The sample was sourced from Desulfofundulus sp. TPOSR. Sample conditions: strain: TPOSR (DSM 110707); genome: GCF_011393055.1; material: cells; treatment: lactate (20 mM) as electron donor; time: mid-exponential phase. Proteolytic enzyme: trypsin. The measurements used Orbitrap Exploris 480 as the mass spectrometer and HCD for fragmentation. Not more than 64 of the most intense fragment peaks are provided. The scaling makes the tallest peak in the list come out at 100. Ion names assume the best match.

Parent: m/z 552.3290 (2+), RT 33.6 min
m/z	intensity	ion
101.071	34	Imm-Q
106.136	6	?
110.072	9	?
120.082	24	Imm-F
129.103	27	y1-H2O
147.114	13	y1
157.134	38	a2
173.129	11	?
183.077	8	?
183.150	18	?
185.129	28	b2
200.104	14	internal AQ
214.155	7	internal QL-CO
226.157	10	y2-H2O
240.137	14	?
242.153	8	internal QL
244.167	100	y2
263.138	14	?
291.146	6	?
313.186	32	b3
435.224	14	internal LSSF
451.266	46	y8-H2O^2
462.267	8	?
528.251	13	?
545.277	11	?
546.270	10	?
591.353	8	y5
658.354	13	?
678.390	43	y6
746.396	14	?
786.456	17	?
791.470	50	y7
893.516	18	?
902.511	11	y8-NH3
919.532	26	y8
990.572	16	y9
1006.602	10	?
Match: LAQLSSFIPK, probability 0.99
Modified residues: none
Calculated monoisotopic mass: 1102.6386 Da
Share of listed intensity explained: 73%
Bonds covered: 7 of 9
Order taken from the database: S6-I8